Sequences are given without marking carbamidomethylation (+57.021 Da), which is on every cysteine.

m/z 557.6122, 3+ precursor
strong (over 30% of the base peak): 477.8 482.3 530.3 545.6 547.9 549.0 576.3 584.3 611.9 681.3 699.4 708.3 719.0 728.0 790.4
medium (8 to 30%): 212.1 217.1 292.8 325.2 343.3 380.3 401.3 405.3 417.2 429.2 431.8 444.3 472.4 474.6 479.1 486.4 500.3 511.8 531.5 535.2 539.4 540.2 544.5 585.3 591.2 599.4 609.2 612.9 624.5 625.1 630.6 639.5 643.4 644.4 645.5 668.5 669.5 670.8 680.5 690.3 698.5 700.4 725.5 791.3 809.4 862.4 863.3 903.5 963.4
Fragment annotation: y5 (584.3); y5^2+ (292.8); y6 (699.4); y7 (862.4); y7^2+ (431.8); y8 (963.4); y8^2+ (482.3); y13^2+ (728.0); b2 (217.1); b6 (609.2); b7 (708.3); b8 (809.4); b8^2+ (405.3); y6-18 (681.3); b6-18 (591.2); b9-18^2+ (477.8); b10-18^2+ (535.2); y5 isotope (585.3); y6 isotope (700.4); y7 isotope (863.3)
Best match: SEFSSAVTYDPIVQK
Confidence in the match: strong
Also possible: -
Modified residues: none; Bonds covered: 6 of 14; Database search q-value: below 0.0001; Measured neutral mass: 1669.815 Da; Order not shown by the fragments: S1-E2, F3-A6, P11-K15

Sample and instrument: This sample is of Magallana gigas origin. Experimental condition: material: gill mitochondria; extract: phosphoprotein-enriched mitochondrial proteins. Protease used: trypsin. Fragment m/z values are accurate only to about 0.5.